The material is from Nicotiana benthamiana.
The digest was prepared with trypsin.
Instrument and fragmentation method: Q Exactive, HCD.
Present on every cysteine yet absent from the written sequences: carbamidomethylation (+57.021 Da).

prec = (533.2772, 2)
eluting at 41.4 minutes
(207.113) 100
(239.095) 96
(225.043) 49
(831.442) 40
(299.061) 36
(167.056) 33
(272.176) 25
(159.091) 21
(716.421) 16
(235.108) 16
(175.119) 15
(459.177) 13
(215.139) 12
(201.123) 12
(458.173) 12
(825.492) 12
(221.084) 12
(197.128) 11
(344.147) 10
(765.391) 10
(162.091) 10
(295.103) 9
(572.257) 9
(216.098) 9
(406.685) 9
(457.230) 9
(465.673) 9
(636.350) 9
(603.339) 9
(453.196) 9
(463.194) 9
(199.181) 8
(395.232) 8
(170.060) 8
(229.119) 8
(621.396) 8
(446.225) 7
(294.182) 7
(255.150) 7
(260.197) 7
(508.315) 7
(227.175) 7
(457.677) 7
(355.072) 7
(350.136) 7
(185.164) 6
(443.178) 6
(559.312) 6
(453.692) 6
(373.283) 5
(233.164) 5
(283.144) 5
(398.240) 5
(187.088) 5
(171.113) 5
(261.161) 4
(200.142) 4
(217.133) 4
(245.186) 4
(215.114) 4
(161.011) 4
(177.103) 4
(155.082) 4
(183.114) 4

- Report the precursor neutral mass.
  The calculation (m/z − 1.00728) × 2 returns 1064.540 Da.

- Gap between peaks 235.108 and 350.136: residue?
  The difference is 115.028, which corresponds to aspartate (D), residue mass 115.027.

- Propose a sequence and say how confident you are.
  SFDLDDLLK (confidence 99%)

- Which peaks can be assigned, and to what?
  207.113 is a2+, 235.108 is b2+, 260.197 is y2+, 344.147 is internal-DLD, 350.136 is b3+, 373.283 is y3+, 457.230 is internal-LDDL, 459.177 is internal-DLDD, 603.339 is y5+, 716.421 is y6+, 831.442 is y7+